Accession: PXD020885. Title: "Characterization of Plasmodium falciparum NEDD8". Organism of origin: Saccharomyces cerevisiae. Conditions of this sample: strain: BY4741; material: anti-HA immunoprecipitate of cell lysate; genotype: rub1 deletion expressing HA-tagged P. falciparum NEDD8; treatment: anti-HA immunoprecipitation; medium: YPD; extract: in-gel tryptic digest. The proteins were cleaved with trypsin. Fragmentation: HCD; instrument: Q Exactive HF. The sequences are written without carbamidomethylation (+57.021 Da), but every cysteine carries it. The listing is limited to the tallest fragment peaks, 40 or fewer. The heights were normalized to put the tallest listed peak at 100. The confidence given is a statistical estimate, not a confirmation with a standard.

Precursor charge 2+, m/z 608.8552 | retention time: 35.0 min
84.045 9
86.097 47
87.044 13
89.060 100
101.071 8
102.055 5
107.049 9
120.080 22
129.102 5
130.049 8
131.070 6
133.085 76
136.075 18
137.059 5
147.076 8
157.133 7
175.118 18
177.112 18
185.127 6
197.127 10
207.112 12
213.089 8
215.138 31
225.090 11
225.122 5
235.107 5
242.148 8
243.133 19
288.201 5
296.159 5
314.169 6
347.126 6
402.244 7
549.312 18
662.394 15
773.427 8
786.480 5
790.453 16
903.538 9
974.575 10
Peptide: ELALQIFGVAR - 0.99
Mods: none
Monoisotopic mass: 1215.6976 Da
Mass error: -1.4 ppm
Share of listed intensity explained: 43%
Bonds covered: 7 of 10
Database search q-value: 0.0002
Protein match: ATP-dependent RNA helicase HAS1 (HAS1, Q03532)
Observed mass: 1215.696 Da
Annotation: 175.118 -> y1, 402.244 -> y4, 549.312 -> y5, 662.394 -> y6, 790.453 -> y7, 903.538 -> y8, 974.575 -> y9, 243.133 -> b2, 314.169 -> b3, 773.427 -> y7-NH3, 225.122 -> b2-H2O, 296.159 -> b3-H2O, 102.055 -> a1, 215.138 -> a2, 84.045 -> imm(E-H2O), 86.097 -> imm(L/I), 101.071 -> imm(Q), 120.080 -> imm(F)